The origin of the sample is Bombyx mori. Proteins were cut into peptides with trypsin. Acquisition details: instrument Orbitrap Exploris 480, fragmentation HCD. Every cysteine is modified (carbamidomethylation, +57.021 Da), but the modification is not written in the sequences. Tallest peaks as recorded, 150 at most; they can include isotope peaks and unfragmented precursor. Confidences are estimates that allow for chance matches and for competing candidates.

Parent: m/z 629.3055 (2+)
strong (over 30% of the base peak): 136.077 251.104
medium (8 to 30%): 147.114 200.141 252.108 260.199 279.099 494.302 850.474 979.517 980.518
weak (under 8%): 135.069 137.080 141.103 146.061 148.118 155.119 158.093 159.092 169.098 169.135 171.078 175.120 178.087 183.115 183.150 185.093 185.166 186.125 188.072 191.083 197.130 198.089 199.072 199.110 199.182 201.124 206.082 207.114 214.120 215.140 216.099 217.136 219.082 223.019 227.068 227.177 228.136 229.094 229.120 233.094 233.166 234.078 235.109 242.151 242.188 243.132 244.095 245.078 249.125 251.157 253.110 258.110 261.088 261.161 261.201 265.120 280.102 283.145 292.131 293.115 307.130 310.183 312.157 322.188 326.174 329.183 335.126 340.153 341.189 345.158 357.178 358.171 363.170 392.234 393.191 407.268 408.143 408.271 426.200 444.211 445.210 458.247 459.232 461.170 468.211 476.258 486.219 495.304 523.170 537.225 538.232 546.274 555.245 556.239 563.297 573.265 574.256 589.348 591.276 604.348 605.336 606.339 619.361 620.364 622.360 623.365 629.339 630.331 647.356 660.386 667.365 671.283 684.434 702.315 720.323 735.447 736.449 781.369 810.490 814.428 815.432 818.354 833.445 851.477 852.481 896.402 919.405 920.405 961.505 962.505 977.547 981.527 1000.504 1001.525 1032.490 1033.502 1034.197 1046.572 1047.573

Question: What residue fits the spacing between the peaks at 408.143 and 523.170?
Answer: Gap: 115.027 | Match: aspartate (D) | Residue mass: 115.027

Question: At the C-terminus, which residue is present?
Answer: Lysine (K)

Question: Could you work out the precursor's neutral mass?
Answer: First m/z − 1.00728, then × 2: 1256.596 Da.

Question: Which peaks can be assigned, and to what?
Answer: [(136.077, "immonium Y"), (137.080, "immonium Y 13C"), (147.114, "y1"), (148.118, "y1 13C"), (198.089, "int(QS-18)"), (201.124, "int(DL-28)"), (207.114, "int(SF-28)"), (216.099, "int(QS)"), (227.068, "int(ED-18)"), (229.120, "int(DL)"), (233.166, "int(FI-28)"), (235.109, "int(SF)"), (242.151, "int(LQ)"), (242.188, "y2-18"), (245.078, "int(ED)"), (251.104, "a2"), (252.108, "a2 13C"), (253.110, "a2 13C2"), (260.199, "y2"), (261.088, "b2-18"), (261.161, "int(FI)"), (261.201, "y2 13C"), (265.120, "int(YE-28)"), (279.099, "b2"), (280.102, "b2 13C"), (293.115, "int(YE)"), (329.183, "int(LQS)"), (345.158, "int(QSF-18)"), (357.178, "int(DLQ)"), (363.170, "int(QSF)"), (407.268, "y3"), (408.143, "b3"), (408.271, "y3 13C"), (444.211, "int(DLQS)"), (486.219, "int(EDLQ)"), (494.302, "y4"), (495.304, "y4 13C"), (523.170, "b4"), (604.348, "y5-18"), (605.336, "y5-17"), (606.339, "y5-17 13C"), (622.360, "y5"), (623.365, "y5 13C"), (735.447, "y6"), (736.449, "y6 13C"), (833.445, "y7-17"), (850.474, "y7"), (851.477, "y7 13C"), (852.481, "y7 13C2"), (961.505, "y8-18"), (962.505, "y8-18 13C"), (979.517, "y8"), (980.518, "y8 13C"), (981.527, "y8 13C2")]

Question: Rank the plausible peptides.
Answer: DYEDLQSFIK
Est. probability: 99%

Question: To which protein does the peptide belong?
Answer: Lon protease homolog, mitochondrial (A0A8R2C5H8), residues 914 to 923; it is shared, with other genes numbering 1.

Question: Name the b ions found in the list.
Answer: b2, b3 and b4.

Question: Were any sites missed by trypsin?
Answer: No.